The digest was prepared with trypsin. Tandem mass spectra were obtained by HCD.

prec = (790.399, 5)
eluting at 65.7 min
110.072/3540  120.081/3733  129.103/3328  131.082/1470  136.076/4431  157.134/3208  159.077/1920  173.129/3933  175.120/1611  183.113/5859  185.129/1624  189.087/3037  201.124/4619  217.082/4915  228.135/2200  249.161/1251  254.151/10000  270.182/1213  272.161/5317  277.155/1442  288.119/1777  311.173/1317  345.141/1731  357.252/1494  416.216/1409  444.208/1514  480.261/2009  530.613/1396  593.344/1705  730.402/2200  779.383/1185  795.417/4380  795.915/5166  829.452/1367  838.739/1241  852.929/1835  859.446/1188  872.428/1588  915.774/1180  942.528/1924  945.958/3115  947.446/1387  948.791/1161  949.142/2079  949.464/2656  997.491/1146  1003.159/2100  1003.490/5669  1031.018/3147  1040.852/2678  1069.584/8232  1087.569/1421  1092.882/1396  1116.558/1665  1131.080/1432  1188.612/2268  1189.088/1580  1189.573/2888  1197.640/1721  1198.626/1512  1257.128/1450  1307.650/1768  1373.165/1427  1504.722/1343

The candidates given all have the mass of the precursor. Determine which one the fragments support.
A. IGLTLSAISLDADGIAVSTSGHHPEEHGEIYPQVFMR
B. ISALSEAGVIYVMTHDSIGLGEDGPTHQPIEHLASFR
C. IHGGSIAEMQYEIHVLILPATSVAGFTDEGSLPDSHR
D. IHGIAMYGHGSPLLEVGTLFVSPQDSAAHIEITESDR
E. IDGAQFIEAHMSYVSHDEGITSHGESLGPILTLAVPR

Final answer: B, ISALSEAGVIYVMTHDSIGLGEDGPTHQPIEHLASFR. Count of matched b and y ions: 3 for A, 25 for B, 1 for C, 2 for D and 1 for E.

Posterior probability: 0.99
Annotated peaks:
110.07: immonium H
120.08: immonium F
131.08: internal SA-CO
136.08: immonium Y
157.13: internal AL-CO
159.08: internal SA
173.13: a(2)+
175.12: y(1)+
183.11: b(2)-H2O+
185.13: internal AL
189.09: internal SE-CO
201.12: b(2)+
217.08: internal SE
228.14: internal AGV
249.16: internal IY-CO
254.15: b(3)-H2O+
270.18: internal GVI
272.16: b(3)+
277.16: internal IY
288.12: internal SEA
345.14: internal SEAG
480.26: y(4)+
530.61: y(14)+++
593.34: y(5)+
730.40: y(6)+
795.42: y(14)++
795.92: y(14)++ iso1
852.93: y(15)++
859.45: y(7)+
915.77: y(25)+++
945.96: y(17)++
948.79: y(26)+++
1003.16: y(27)+++
1003.49: y(27)+++ iso1
1031.02: y(19)++
1040.85: y(28)+++
1069.58: y(9)+
1087.57: y(20)++
1092.88: y(30)+++
1116.56: y(31)+++
1131.08: y(21)++
1197.64: y(10)+
1257.13: b(25)++
1307.65: b(26)++
1373.17: y(25)++